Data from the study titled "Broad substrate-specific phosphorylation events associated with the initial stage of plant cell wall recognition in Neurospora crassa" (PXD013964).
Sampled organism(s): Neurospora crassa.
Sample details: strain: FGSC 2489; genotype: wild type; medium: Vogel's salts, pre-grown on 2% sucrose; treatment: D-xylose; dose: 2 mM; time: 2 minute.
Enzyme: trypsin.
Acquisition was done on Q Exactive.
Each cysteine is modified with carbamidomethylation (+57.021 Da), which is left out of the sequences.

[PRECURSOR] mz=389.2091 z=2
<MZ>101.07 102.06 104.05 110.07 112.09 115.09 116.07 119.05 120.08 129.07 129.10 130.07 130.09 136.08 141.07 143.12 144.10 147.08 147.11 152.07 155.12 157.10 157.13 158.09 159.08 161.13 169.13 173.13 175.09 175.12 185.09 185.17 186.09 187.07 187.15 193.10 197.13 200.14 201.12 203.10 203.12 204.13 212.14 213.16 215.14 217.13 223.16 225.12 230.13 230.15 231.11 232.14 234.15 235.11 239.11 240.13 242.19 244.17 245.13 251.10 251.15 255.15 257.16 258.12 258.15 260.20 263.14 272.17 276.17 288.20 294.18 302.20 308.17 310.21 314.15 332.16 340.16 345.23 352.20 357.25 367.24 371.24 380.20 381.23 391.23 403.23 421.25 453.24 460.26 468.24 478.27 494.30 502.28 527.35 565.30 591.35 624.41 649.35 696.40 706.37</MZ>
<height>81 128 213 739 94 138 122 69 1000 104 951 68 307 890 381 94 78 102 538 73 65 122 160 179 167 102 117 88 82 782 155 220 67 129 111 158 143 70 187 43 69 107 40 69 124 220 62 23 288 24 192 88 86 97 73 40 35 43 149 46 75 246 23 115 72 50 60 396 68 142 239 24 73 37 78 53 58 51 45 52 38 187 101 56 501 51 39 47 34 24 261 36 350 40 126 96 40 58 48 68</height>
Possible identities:
- ADISPFK (confidence 99%)
Calculated mass: 776.4069 Da
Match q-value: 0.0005
Protein: Proteasome activator subunit 4 (NCU05620, V5IN29)
Protein's organism: Neurospora crassa
Precursor neutral mass: 776.404 Da
Ion assignments:
| m/z | ion |
|---|---|
| 147.11 | y1 +K |
| 294.18 | y2 +F |
| 391.23 | y3 +P |
| 478.27 | y4 +S |
| 591.35 | y5 +I |
| 706.37 | y6 +D |
| 187.07 | b2 +AD |
| 129.10 | y1-H2O |
| 130.09 | y1-NH3 |
| 276.17 | y2-H2O |
| 460.26 | y4-H2O |
| 159.08 | a2 |
| 380.20 | precursor-H2O 2+ |
| 314.15 | internal SPF-H2O |
| 332.16 | internal SPF |
| 120.08 | imm. F |